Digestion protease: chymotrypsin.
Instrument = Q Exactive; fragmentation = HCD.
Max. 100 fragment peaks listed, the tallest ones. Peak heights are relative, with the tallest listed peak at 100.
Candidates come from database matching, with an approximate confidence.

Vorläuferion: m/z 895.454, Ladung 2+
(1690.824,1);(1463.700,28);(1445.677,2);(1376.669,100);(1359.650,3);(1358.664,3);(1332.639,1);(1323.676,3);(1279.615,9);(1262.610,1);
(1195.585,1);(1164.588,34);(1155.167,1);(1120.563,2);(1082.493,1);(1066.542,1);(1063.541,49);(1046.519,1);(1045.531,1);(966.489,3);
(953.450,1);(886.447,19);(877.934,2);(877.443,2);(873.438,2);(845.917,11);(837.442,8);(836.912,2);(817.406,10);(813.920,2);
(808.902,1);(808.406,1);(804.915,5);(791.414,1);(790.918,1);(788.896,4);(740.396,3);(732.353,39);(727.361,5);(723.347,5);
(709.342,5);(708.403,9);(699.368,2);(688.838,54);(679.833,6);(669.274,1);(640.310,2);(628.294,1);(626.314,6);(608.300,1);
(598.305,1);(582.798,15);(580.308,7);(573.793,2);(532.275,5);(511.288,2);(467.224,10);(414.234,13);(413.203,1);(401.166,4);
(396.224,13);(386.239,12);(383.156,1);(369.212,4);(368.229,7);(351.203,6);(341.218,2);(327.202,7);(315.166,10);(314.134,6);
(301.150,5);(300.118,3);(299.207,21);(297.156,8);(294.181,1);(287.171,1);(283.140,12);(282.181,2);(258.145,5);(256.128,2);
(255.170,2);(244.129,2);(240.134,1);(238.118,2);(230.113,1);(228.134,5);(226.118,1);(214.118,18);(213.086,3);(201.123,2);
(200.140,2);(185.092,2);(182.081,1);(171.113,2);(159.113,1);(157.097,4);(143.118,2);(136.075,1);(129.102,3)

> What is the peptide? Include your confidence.
VGGLSPDTPEEKIREY
Match probability: 99%

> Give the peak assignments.
a2	129.102
Y immonium	136.075
int GL-CO	143.118
b2	157.097
int GL	171.113
y1	182.081
int SP	185.092
int LS	201.123
int PD	213.086
b3	214.118
int GGL	228.134
int EK-H2O	240.134
int EK	258.145
a4	299.207
int SPD	300.118
int PDT	314.134
int GGLS	315.166
b4	327.202
a5	386.239
b5-H2O	396.224
int SPDT	401.166
int LSPD	413.203
b5	414.234
y3	467.224
b6	511.288
y8++	532.275
y9-H2O++	573.793
y4	580.308
y9++	582.798
b7-H2O	608.300
b7	626.314
y10++	640.310
int PDTPEE	669.274
y11-H2O++	679.833
y11++	688.838
a8	699.368
y5	708.403
y12-H2O++	723.347
b8	727.361
y12++	732.353
b14++	740.396
y13++	788.896
b15++	804.915
y14-H2O++	808.406
y14-H2O++ isotope	808.902
y14++	817.406
y15-H2O++	836.912
y6	837.442
y15++	845.917
parent-H2O++	886.447
b10	953.450
y7	966.489
y8-H2O	1045.531
y8-NH3	1046.519
y8	1063.541
b11	1082.493
y9	1164.588
y10	1279.615
b13	1323.676
y11-H2O	1358.664
y11-NH3	1359.650
y11	1376.669
y12-H2O	1445.677
y12	1463.700
y15	1690.824

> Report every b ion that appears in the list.
b2, b3, b4, b5, b6, b7, b8, b10, b11, b13, b14 and b15.

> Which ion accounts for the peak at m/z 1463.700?
The identity of the m/z 1463.700 peak is y12: the last 12 residues (SPDTPEEKIREY), charge 1+.

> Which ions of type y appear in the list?
y1, y3, y4, y5, y6, y7, y8, y9, y10, y11, y12, y13, y14 and y15.

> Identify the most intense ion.
m/z 1376.669, ion y11, the last 11 residues (PDTPEEKIREY), charge 1+.